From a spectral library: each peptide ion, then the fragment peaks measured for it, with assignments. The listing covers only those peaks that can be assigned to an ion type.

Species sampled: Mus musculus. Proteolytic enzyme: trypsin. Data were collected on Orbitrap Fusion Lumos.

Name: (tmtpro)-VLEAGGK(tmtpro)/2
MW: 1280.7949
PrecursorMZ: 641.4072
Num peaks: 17
305.216 53 cleaved tag
376.293 50 a1
404.285 100 b1
451.323 24 y1
508.342 19 y2
517.371 40 b2
565.366 41 y3
618.414 12 a3
636.404 46 y4
646.412 63 b3
689.459 4 a4
717.451 35 b4
747.435 8 y5-H2O
765.449 23 y5
774.476 12 b5
831.495 8 b6
878.529 48 y6
Certainty: secure, 99%

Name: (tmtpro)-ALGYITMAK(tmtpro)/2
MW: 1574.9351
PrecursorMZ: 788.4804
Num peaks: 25
104.053 11 imm M
136.076 24 imm Y
305.216 88 cleaved tag
334.177 12 int(LGY)
348.258 36 a1
376.252 100 b1
451.322 70 y1
489.339 46 b2
522.362 38 y2
546.360 56 b3
653.397 34 y3
681.432 44 a4
709.423 87 b4
754.448 44 y4
794.513 12 a5
822.510 49 b5
867.534 22 y5
905.545 18 b6-H2O
923.564 40 b6
1030.588 9 y6
1036.597 9 b7-H2O
1054.593 17 b7
1087.624 15 y7
1125.639 13 b8
1200.691 15 y8
Certainty: secure, 99%